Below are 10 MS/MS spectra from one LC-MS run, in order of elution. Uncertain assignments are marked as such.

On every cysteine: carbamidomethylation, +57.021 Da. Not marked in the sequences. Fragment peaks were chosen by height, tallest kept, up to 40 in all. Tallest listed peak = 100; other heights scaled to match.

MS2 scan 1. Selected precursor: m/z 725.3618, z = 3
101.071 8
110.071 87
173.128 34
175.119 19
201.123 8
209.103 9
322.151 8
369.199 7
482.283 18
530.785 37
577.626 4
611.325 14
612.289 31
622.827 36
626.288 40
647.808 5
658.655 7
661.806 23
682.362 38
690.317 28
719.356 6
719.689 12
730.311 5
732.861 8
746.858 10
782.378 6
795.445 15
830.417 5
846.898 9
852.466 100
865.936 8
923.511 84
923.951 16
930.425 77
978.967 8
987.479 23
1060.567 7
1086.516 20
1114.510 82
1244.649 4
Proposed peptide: SLQDASRGDP[Oxidation]AHAGLAELGHR, 75%
Observed mass: 2173.064 Da
Identified fragments:
| m/z | ion |
|---|---|
| 101.071 | Imm-Q |
| 110.071 | Imm-H |
| 173.128 | a2 |
| 175.119 | y1 |
| 201.123 | b2 |
| 209.103 | int AH |
| 322.151 | int P[Oxidation]AH |
| 369.199 | y3 |
| 482.283 | y4 |
| 530.785 | y10(2+) |
| 611.325 | y5 |
| 622.827 | y12(2+) |
| 626.288 | b12(2+) |
| 658.655 | y19(3+) |
| 661.806 | b13(2+) |
| 682.362 | y6 |
| 690.317 | b14(2+) |
| 719.356 | precursor-H2O(3+) |
| 719.689 | precursor-NH3(3+) |
| 746.858 | b15(2+) |
| 782.378 | b16(2+) |
| 795.445 | y7 |
| 830.417 | y16(2+) |
| 846.898 | b17(2+) |
| 852.466 | y8 |
| 865.936 | y17(2+) |
| 923.511 | y9 |
| 930.425 | b9 |
| 978.967 | y19-NH3(2+) |
| 987.479 | y19(2+) |
| 1060.567 | y10 |
| 1086.516 | a11 |
| 1114.510 | b11 |
| 1244.649 | y12 |

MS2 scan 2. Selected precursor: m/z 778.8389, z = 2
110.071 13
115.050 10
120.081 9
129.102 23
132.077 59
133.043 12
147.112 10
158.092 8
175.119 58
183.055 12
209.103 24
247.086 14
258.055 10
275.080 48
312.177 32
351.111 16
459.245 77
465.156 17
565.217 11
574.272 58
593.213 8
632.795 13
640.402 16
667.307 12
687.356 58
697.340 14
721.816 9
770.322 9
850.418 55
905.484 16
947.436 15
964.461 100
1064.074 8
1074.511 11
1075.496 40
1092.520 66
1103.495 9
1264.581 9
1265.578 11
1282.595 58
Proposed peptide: NCW[Trp->Kynurenin]QNYLDFHR, 90%
Mods: oxidation to kynurenine on W3
Error: +0.4 ppm
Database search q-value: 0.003
From protein: Cytochrome c oxidase subunit 6B1 (COX6B1, P14854)
Position in protein: 29-39
Protein's organism: Homo sapiens
Observed mass: 1555.663 Da
Order not shown by the fragments: none
Identified fragments:
| m/z | ion |
|---|---|
| 110.071 | Imm-H |
| 120.081 | Imm-F |
| 133.043 | Imm-C(cam) |
| 158.092 | y1-NH3 |
| 175.119 | y1 |
| 247.086 | a2 |
| 258.055 | b2-NH3 |
| 275.080 | b2 |
| 312.177 | y2 |
| 351.111 | int CW[Trp->Kynurenin] |
| 459.245 | y3 |
| 465.156 | b3 |
| 565.217 | a4 |
| 574.272 | y4 |
| 593.213 | b4 |
| 632.795 | y9-H2O(2+) |
| 687.356 | y5 |
| 721.816 | y10(2+) |
| 770.322 | precursor-NH3(2+) |
| 850.418 | y6 |
| 947.436 | y7-NH3 |
| 964.461 | y7 |
| 1074.511 | y8-H2O |
| 1075.496 | y8-NH3 |
| 1092.520 | y8 |
| 1264.581 | y9-H2O |
| 1265.578 | y9-NH3 |
| 1282.595 | y9 |

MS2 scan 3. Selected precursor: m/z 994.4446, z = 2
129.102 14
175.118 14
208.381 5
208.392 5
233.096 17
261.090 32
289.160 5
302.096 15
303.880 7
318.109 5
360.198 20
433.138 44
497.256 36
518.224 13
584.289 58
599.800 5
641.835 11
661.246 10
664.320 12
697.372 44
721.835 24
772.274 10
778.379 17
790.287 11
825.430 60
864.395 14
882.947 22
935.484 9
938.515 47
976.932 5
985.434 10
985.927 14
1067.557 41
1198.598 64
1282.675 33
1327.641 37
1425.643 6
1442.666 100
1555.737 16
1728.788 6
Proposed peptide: MEGDLN[Deamidated]EMEIQLSHANR, 99%
Mods: deamidation on N6
Error: -1.4 ppm
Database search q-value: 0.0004
Observed mass: 1986.875 Da
Order not shown by the fragments: M1-E2
Identified fragments:
| m/z | ion |
|---|---|
| 175.118 | y1 |
| 233.096 | a2 |
| 261.090 | b2 |
| 289.160 | y2 |
| 302.096 | int EGD |
| 318.109 | b3 |
| 360.198 | y3 |
| 433.138 | b4 |
| 497.256 | y4 |
| 584.289 | y5 |
| 599.800 | y10(2+) |
| 661.246 | b6 |
| 664.320 | y11(2+) |
| 697.372 | y6 |
| 721.835 | y12(2+) |
| 772.274 | b7-H2O |
| 778.379 | y13(2+) |
| 790.287 | b7 |
| 825.430 | y7 |
| 864.395 | y15(2+) |
| 938.515 | y8 |
| 985.434 | precursor-H2O(2+) |
| 985.927 | precursor-NH3(2+) |
| 1067.557 | y9 |
| 1198.598 | y10 |
| 1327.641 | y11 |
| 1425.643 | y12-NH3 |
| 1442.666 | y12 |
| 1555.737 | y13 |

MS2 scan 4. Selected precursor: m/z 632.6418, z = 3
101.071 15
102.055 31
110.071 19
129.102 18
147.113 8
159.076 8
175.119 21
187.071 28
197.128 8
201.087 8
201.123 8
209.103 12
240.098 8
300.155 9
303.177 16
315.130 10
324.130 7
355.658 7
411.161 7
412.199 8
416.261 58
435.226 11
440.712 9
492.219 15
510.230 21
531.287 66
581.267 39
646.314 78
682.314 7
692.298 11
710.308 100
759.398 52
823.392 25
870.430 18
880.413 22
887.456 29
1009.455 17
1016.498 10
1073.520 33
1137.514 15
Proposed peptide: HADSVAELGEQIDS[Formyl]LQR, 90%
Mods: formylation on S14
Error: +0.8 ppm
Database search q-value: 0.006
From protein: Myosin-4 (MYH4, Q9Y623)
Position in protein: 1200-1216
Protein's organism: Homo sapiens
Observed mass: 1894.904 Da
Order not shown by the fragments: H1-A2
Identified fragments:
| m/z | ion |
|---|---|
| 101.071 | Imm-Q |
| 102.055 | Imm-E |
| 110.071 | Imm-H |
| 159.076 | int AD-CO |
| 175.119 | y1 |
| 187.071 | int AD |
| 201.087 | int AE |
| 209.103 | b2 |
| 300.155 | int VAE |
| 303.177 | y2 |
| 315.130 | int GEQ |
| 324.130 | b3 |
| 355.658 | b7(2+) |
| 411.161 | b4 |
| 412.199 | b8(2+) |
| 416.261 | y3 |
| 435.226 | y7-H2O(2+) |
| 440.712 | b9(2+) |
| 492.219 | b5-H2O |
| 510.230 | b5 |
| 531.287 | y4 |
| 581.267 | b6 |
| 646.314 | y5 |
| 682.314 | a7 |
| 692.298 | b7-H2O |
| 710.308 | b7 |
| 759.398 | y6 |
| 823.392 | b8 |
| 870.430 | y7-NH3 |
| 880.413 | b9 |
| 887.456 | y7 |
| 1009.455 | b10 |
| 1016.498 | y8 |
| 1073.520 | y9 |
| 1137.514 | b11 |

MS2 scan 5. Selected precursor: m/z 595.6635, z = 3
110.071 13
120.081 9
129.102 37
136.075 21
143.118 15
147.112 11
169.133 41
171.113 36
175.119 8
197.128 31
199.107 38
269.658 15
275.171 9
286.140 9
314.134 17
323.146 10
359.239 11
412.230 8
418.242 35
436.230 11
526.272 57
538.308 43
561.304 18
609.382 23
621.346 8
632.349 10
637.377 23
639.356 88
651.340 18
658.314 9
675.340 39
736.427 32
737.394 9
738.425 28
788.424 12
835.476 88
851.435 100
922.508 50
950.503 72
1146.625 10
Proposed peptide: [Formyl]-GLDPARVNVPVIGGHAGK, 80%
Observed mass: 1783.969 Da
Identified fragments:
| m/z | ion |
|---|---|
| 110.071 | Imm-H |
| 129.102 | y1-H2O |
| 147.112 | y1 |
| 169.133 | int VP-CO |
| 171.113 | a2 |
| 197.128 | int VP |
| 199.107 | b2 |
| 275.171 | y3 |
| 286.140 | a3 |
| 314.134 | b3 |
| 323.146 | int GGHA |
| 412.230 | y4 |
| 418.242 | y9(2+) |
| 526.272 | y6 |
| 538.308 | int PARVN |
| 637.377 | int PARVNV |
| 639.356 | y7 |
| 736.427 | y15(2+) |
| 737.394 | b7 |
| 738.425 | y8 |
| 835.476 | y9 |
| 851.435 | b8 |
| 922.508 | a9 |
| 950.503 | b9 |
| 1146.625 | b11 |

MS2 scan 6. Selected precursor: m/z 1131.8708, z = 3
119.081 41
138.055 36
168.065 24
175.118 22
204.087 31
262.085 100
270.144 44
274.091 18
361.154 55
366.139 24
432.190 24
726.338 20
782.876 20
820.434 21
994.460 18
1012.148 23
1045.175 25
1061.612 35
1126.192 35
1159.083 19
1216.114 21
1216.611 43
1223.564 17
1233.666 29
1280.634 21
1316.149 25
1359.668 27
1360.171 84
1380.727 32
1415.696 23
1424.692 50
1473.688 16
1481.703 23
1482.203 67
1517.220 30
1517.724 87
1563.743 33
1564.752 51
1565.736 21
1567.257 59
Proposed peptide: TCVADESAENCD[Dehydrated]KSLHTLFGDKLCTVATLR, 25%; else TCVADESAENCDKSLHT[Dehydrated]LFGDKLCTVATLR, 10%; else TCVADESAENCDKS[Dehydrated]LHTLFGDKLCTVATLR, 5%
Same sequence; the site is what is uncertain.
Observed mass: 3392.591 Da
Identified fragments (best match):
| m/z | ion |
|---|---|
| 175.118 | y1 |
| 262.085 | b2 |
| 361.154 | b3 |
| 432.190 | b4 |
| 820.434 | y7 |
| 1061.612 | y9 |
| 1126.192 | precursor-NH3(3+) |
| 1159.083 | y20(2+) |
| 1216.114 | y21(2+) |
| 1216.611 | y21(2+) 13C |
| 1233.666 | y11 |
| 1280.634 | y22(2+) |
| 1316.149 | y23(2+) |
| 1359.668 | y24(2+) |
| 1360.171 | y24(2+) 13C |
| 1380.727 | y12 |
| 1481.703 | y26(2+) |
| 1482.203 | y26(2+) 13C |
| 1517.220 | y27(2+) |
| 1517.724 | y27(2+) 13C |

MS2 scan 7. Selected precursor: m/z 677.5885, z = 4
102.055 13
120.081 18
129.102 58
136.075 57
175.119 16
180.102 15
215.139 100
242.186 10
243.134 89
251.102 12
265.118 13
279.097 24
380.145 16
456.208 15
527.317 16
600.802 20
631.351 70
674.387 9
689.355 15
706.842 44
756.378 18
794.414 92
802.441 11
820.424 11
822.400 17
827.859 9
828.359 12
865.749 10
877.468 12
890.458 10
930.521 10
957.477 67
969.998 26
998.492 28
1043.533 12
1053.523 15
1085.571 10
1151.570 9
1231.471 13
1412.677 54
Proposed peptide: IEYDTFGELKVPN[Deamidated]DKYYGAQTVR, 98%
Mods: deamidation on N13
Error: +2.6 ppm
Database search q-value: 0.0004
From protein: Fumarate hydratase, mitochondrial (FH, P07954)
Position in protein: 52-74
Protein's organism: Homo sapiens
Observed mass: 2706.325 Da
Order not shown by the fragments: I1-E2, D4-T5, G7-L9, P12-N13, G18-V22
Identified fragments:
| m/z | ion |
|---|---|
| 102.055 | Imm-E |
| 120.081 | Imm-F |
| 136.075 | Imm-Y |
| 175.119 | y1 |
| 215.139 | a2 |
| 242.186 | int LK |
| 243.134 | b2 |
| 251.102 | int YD-CO |
| 279.097 | int YD |
| 380.145 | int YDT |
| 456.208 | int PN[Deamidated]DK |
| 600.802 | y10(2+) |
| 631.351 | y6 |
| 706.842 | y12(2+) |
| 756.378 | y13(2+) |
| 794.414 | y7 |
| 820.424 | y14(2+) |
| 822.400 | y21(3+) |
| 957.477 | y8 |
| 969.998 | y17(2+) |
| 1043.533 | y18(2+) |
| 1085.571 | y9 |
| 1151.570 | y20(2+) |
| 1412.677 | y12 |

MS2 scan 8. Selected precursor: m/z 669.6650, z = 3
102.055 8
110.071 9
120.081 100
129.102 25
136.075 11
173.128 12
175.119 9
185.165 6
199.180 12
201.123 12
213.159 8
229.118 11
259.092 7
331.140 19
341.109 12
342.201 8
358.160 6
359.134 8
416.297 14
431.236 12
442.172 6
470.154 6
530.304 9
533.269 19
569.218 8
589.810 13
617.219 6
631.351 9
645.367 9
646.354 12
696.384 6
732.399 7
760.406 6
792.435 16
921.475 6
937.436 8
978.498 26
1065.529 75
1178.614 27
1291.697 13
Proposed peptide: FD[Dehydrated]GGEEVLISGEFNDLRK, 80%
Observed mass: 2005.973 Da
Identified fragments:
| m/z | ion |
|---|---|
| 102.055 | Imm-E |
| 120.081 | Imm-F |
| 129.102 | y1-H2O |
| 173.128 | int IS-CO |
| 185.165 | int VL-CO |
| 201.123 | int IS |
| 213.159 | int VL |
| 229.118 | int EV |
| 259.092 | int EE |
| 331.140 | a4 |
| 341.109 | int D[Dehydrated]GGE |
| 342.201 | int EVL |
| 358.160 | int EEV |
| 359.134 | b4 |
| 416.297 | y3 |
| 533.269 | y9(2+) |
| 589.810 | y10(2+) |
| 617.219 | b6 |
| 645.367 | y5 |
| 646.354 | y11(2+) |
| 760.406 | y13(2+) |
| 792.435 | y6 |
| 921.475 | y7 |
| 978.498 | y8 |
| 1065.529 | y9 |
| 1178.614 | y10 |
| 1291.697 | y11 |

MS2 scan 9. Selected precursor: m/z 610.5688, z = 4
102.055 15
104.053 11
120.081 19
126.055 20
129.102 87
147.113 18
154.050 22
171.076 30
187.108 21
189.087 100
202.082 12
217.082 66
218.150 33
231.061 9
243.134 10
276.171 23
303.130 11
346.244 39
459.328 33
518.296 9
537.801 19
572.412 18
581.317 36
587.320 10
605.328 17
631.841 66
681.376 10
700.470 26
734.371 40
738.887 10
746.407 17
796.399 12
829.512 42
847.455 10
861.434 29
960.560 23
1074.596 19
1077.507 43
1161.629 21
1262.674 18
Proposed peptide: SEFKLELDDVTSNMEQIIKAK isolated at M+1, 99%
Mods: none
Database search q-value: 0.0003
Observed mass: 2438.246 Da (M+1 peak)
Order not shown by the fragments: S1-E2, F3-L5
Identified fragments:
| m/z | ion |
|---|---|
| 102.055 | Imm-E |
| 104.053 | Imm-M |
| 120.081 | Imm-F |
| 129.102 | y1-H2O |
| 147.113 | y1 |
| 189.087 | a2 |
| 202.082 | int SN |
| 217.082 | b2 |
| 218.150 | y2 |
| 231.061 | int DD |
| 243.134 | int LE |
| 276.171 | int FK |
| 303.130 | int TSN |
| 346.244 | y3 |
| 459.328 | y4 |
| 518.296 | int EFKL |
| 537.801 | y9(2+) |
| 572.412 | y5 |
| 581.317 | y10(2+) |
| 587.320 | b5-H2O |
| 605.328 | b5 |
| 631.841 | y11(2+) |
| 681.376 | y12(2+) |
| 700.470 | y6 |
| 734.371 | b6 |
| 738.887 | y13(2+) |
| 796.399 | y14(2+) |
| 829.512 | y7 |
| 847.455 | b7 |
| 960.560 | y8 |
| 1074.596 | y9 |
| 1077.507 | b9 |
| 1161.629 | y10 |
| 1262.674 | y11 |

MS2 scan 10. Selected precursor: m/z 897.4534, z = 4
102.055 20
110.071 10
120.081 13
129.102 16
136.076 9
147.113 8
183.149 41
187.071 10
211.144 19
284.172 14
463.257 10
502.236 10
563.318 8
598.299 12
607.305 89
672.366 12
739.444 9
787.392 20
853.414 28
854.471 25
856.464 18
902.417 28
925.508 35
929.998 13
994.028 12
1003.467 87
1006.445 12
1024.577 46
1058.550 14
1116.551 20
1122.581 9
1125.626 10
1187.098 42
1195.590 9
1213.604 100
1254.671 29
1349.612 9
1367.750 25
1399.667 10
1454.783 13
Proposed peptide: IIRDLQDAVTELSKEFQEAGEPITDDSTSLHK isolated at M+1, 99%
Mods: none
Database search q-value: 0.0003
From protein: FYVE and coiled-coil domain-containing protein 1 (FYCO1, Q9BQS8)
Position in protein: 13-44
Protein's organism: Homo sapiens
Observed mass: 3585.784 Da (M+1 peak)
Order not shown by the fragments: I1-Q6, K14-E15, S27-L30
Identified fragments:
| m/z | ion |
|---|---|
| 102.055 | Imm-E |
| 110.071 | Imm-H |
| 120.081 | Imm-F |
| 129.102 | y1-H2O |
| 147.113 | y1 |
| 183.149 | int PI-CO |
| 187.071 | int DA |
| 211.144 | int PI |
| 284.172 | y2 |
| 463.257 | b8(2+) |
| 502.236 | y9(2+) |
| 563.318 | b10(2+) |
| 598.299 | y11-H2O(2+) |
| 607.305 | y11(2+) |
| 672.366 | y6 |
| 739.444 | b6 |
| 787.392 | y7 |
| 854.471 | b7 |
| 856.464 | b15(2+) |
| 902.417 | y8 |
| 925.508 | b8 |
| 929.998 | b16(2+) |
| 994.028 | b17(2+) |
| 1003.467 | y9 |
| 1024.577 | b9 |
| 1058.550 | b18(2+) |
| 1116.551 | y10 |
| 1122.581 | b20(2+) |
| 1125.626 | b10 |
| 1187.098 | b21(2+) |
| 1195.590 | y11-H2O |
| 1213.604 | y11 |
| 1254.671 | b11 |
| 1367.750 | b12 |
| 1399.667 | y13 |
| 1454.783 | b13 |

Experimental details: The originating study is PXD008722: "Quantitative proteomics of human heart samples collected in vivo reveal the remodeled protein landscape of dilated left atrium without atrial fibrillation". The sample analysed here came from Homo sapiens. Conditions of this sample: material: right atrium biopsy; clinical group: mitral valve regurgitation; fraction: 4. Proteins were subjected to digestion with trypsin. Peptides were fragmented with HCD and the spectra were recorded on Q Exactive.